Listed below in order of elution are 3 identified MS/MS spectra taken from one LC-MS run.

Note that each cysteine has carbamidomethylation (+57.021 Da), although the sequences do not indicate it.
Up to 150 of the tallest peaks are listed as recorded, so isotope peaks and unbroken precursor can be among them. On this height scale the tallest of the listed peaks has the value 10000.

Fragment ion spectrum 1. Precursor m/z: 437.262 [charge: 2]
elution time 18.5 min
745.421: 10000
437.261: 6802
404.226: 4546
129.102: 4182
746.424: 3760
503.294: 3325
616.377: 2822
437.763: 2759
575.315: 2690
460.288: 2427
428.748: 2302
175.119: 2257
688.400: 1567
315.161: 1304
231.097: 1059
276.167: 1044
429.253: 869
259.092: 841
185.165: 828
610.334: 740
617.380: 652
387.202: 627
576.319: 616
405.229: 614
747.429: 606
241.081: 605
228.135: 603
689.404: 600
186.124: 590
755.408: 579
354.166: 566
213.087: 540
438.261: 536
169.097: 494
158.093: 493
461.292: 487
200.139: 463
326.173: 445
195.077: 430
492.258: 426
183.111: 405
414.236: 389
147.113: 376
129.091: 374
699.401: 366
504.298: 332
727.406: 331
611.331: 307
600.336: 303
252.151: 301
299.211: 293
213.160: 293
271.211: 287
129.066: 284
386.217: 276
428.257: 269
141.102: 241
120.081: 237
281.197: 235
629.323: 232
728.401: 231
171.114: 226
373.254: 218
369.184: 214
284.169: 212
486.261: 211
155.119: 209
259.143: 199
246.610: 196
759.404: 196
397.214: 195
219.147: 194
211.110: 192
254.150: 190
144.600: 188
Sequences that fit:
- KGIDSVVR | 99%
Theoretical neutral mass: 872.5080 Da
From protein: Large ribosomal subunit protein eL32 (RPL32, P38061)
Matched peaks: 175.119 (y1); 373.254 (y3); 460.288 (y4); 575.315 (y5); 688.400 (y6); 745.421 (y7); 186.124 (b2); 299.211 (b3); 414.236 (b4); 600.336 (b6); 699.401 (b7); 158.093 (y1-NH3); 727.406 (y7-H2O); 169.097 (b2-NH3); 281.197 (b3-H2O); 271.211 (a3); 428.257 (precursor-H2O^2+); 428.748 (precursor-NH3^2+); 437.261 (precursor^2+); 171.114 (int. GI); 429.253 (precursor-NH3^2+ M+1); 437.763 (precursor^2+ M+1); 438.261 (precursor^2+ M+2); 461.292 (y4 M+1); 576.319 (y5 M+1); 689.404 (y6 M+1); 746.424 (y7 M+1); 747.429 (y7 M+2)

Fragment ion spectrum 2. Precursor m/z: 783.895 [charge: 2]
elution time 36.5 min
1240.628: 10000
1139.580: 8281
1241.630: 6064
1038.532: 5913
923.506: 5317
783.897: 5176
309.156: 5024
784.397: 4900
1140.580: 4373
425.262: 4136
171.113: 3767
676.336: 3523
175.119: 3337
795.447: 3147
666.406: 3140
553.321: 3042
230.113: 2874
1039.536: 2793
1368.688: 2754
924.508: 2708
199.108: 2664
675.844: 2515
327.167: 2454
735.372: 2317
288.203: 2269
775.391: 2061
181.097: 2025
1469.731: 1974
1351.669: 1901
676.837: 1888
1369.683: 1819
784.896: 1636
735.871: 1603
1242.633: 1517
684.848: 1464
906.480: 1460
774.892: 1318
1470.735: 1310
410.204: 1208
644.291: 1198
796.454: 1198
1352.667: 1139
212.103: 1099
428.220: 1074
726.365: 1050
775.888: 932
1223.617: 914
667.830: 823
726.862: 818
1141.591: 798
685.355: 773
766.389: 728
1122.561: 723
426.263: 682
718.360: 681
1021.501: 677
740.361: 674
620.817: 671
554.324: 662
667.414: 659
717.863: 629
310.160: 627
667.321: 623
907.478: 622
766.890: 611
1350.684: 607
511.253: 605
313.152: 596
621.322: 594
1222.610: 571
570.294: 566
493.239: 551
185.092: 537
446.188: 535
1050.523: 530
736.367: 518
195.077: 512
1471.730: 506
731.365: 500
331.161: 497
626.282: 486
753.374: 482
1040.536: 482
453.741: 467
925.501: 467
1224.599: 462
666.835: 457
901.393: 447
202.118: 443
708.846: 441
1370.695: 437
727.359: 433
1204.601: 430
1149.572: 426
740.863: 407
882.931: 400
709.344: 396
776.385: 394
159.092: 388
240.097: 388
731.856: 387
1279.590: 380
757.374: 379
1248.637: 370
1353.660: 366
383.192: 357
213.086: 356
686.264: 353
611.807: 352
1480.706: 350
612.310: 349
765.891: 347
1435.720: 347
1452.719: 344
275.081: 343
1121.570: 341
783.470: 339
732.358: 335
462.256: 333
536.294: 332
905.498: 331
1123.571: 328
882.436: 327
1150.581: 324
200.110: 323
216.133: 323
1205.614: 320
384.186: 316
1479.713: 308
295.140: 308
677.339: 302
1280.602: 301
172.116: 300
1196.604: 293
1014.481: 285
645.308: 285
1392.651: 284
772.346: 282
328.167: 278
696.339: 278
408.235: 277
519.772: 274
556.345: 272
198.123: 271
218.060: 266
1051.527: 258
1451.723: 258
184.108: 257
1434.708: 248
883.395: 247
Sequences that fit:
- PTQTTDQELQHLR | 99%
Theoretical neutral mass: 1565.7798 Da
From protein: Eukaryotic translation initiation factor 6 (TIF6, Q12522)
Matched peaks: 175.119 (y1); 288.203 (y2); 425.262 (y3); 553.321 (y4); 666.406 (y5); 795.447 (y6); 923.506 (y7); 462.256 (y7^2+); 1038.532 (y8); 519.772 (y8^2+); 1139.580 (y9); 570.294 (y9^2+); 1240.628 (y10); 620.817 (y10^2+); 1368.688 (y11); 684.848 (y11^2+); 1469.731 (y12); 735.372 (y12^2+); 199.108 (b2); 327.167 (b3); 644.291 (b6); 772.346 (b7); 901.393 (b8); 1014.481 (b9); 1279.590 (b11); 408.235 (y3-NH3); 536.294 (y4-NH3); 905.498 (y7-H2O); 906.480 (y7-NH3); 453.741 (y7-NH3^2+); 1021.501 (y8-NH3); 1121.570 (y9-H2O); 1122.561 (y9-NH3); 1222.610 (y10-H2O); 611.807 (y10-H2O^2+); 1350.684 (y11-H2O); 1351.669 (y11-NH3); 675.844 (y11-H2O^2+); 676.336 (y11-NH3^2+); 1451.723 (y12-H2O); 1452.719 (y12-NH3); 726.365 (y12-H2O^2+); 181.097 (b2-H2O); 309.156 (b3-H2O); 410.204 (b4-H2O); 511.253 (b5-H2O); 626.282 (b6-H2O); 171.113 (a2); 774.892 (precursor-H2O^2+); 775.391 (precursor-NH3^2+); 783.897 (precursor^2+); 202.118 (int. TQ-CO); 212.103 (int. TQ-H2O); 230.113 (int. TQ); 313.152 (int. TQT-H2O); 331.161 (int. TQT); 446.188 (int. QTTD); 172.116 (a2 M+1); 200.110 (b2 M+1); 310.160 (b3-H2O M+1); 426.263 (y3 M+1); 554.324 (y4 M+1); 612.310 (y10-H2O^2+ M+1); 621.322 (y10^2+ M+1); 667.414 (y5 M+1); 676.837 (y11-NH3^2+ M+1); 677.339 (y11-NH3^2+ M+2); 685.355 (y11^2+ M+1); 726.862 (y12-H2O^2+ M+1); 727.359 (y12-H2O^2+ M+2); 735.871 (y12^2+ M+1); 736.367 (y12^2+ M+2); 775.888 (precursor-NH3^2+ M+1); 776.385 (precursor-NH3^2+ M+2); 784.397 (precursor^2+ M+1); 784.896 (precursor^2+ M+2); 796.454 (y6 M+1); 907.478 (y7-NH3 M+1); 924.508 (y7 M+1); 1039.536 (y8 M+1); 1040.536 (y8 M+2); 1123.571 (y9-NH3 M+1); 1140.580 (y9 M+1); 1141.591 (y9 M+2); 1241.630 (y10 M+1); 1242.633 (y10 M+2); 1280.602 (b11 M+1); 1352.667 (y11-NH3 M+1); 1353.660 (y11-NH3 M+2); 1369.683 (y11 M+1); 1370.695 (y11 M+2); 1470.735 (y12 M+1); 1471.730 (y12 M+2)

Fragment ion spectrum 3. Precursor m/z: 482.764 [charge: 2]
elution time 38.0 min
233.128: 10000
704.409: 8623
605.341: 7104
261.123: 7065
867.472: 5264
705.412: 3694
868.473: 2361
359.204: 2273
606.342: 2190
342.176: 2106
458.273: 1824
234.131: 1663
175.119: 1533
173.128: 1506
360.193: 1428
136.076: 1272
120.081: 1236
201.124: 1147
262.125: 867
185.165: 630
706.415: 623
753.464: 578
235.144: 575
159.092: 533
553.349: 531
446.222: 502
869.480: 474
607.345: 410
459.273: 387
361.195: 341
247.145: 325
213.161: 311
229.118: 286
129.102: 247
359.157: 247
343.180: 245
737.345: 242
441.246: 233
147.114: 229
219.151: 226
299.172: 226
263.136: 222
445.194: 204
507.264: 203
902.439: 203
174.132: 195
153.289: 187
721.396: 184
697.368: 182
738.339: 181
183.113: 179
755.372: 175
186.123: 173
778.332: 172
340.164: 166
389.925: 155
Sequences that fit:
- PYVFVPSR | 99%
Theoretical neutral mass: 963.5178 Da
From protein: 13 kDa ribonucleoprotein-associated protein (SNU13, P39990)
Matched peaks: 175.119 (y1); 359.204 (y3); 458.273 (y4); 605.341 (y5); 704.409 (y6); 867.472 (y7); 261.123 (b2); 360.193 (b3); 507.264 (b4); 441.246 (y4-NH3); 233.128 (a2); 219.151 (int. VF-CO); 247.145 (int. VF); 120.081 (F immonium); 136.076 (Y immonium); 234.131 (a2 M+1); 262.125 (b2 M+1); 361.195 (b3 M+1); 459.273 (y4 M+1); 606.342 (y5 M+1); 607.345 (y5 M+2); 705.412 (y6 M+1); 706.415 (y6 M+2); 868.473 (y7 M+1); 869.480 (y7 M+2)

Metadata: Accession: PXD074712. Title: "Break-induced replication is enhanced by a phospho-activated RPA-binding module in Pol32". Species listed for the study: Escherichia coli and Saccharomyces cerevisiae. The sample: material: recombinant Trx-Pol32 RBM (aa 248-264) fusion protein expressed in E. coli; treatment: in vitro kinase reaction with TAP-tagged Cka2. The proteins were cleaved with trypsin. Measured on Orbitrap Exploris 480 (HCD).